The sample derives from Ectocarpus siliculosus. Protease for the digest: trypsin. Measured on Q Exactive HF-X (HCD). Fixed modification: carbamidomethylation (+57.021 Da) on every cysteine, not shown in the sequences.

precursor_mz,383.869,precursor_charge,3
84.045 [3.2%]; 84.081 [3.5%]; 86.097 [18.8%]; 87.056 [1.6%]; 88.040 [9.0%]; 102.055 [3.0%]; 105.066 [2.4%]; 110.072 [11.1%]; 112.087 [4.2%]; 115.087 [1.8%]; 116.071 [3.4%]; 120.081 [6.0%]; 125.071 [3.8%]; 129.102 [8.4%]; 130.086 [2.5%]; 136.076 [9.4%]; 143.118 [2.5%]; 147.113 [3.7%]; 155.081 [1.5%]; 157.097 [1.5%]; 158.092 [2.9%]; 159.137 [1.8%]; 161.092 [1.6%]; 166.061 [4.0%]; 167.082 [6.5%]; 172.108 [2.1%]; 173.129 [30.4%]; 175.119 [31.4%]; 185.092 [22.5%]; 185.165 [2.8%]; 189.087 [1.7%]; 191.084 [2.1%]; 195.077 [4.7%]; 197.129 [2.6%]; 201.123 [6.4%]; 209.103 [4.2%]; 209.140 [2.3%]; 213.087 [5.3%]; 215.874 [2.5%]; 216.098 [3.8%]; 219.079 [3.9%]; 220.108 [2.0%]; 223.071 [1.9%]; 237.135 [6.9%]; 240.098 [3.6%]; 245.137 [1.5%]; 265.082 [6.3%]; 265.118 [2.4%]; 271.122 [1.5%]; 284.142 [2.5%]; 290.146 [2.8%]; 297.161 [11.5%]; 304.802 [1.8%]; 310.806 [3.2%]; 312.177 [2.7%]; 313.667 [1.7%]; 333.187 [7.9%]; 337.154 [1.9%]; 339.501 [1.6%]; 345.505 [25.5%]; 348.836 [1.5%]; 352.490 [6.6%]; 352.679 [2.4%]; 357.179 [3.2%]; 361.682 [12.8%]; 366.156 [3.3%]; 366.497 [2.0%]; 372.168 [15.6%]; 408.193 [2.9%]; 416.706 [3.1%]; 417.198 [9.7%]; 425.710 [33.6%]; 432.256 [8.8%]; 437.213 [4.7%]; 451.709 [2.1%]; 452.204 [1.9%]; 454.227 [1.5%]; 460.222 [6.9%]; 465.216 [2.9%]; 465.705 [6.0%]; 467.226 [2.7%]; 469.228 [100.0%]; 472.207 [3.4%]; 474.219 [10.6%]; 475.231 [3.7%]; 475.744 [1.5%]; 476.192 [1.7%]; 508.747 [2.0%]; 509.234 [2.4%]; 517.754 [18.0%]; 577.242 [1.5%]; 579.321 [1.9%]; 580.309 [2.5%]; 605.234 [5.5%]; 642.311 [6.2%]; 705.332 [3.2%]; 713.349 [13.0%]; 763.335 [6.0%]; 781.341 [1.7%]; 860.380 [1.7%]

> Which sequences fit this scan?
SLVHAGLCHR
Probability correct: 99%

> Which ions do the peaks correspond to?
86.097,imm L/I
110.072,imm H
112.087,imm R-NH3
158.092,y1-NH3
173.129,a2
175.119,y1
201.123,b2
284.142,y7^3+
312.177,y2
357.179,y6^2+
417.198,y7-NH3^2+
425.710,y7^2+
472.207,y3
642.311,y5
713.349,y6
Further peaks fit a co-eluting peptide: GRDM[Oxidation]ELVSAR (3+, m/z 383.86): y3 333.187, y4 432.256, b4 476.192, b5 605.234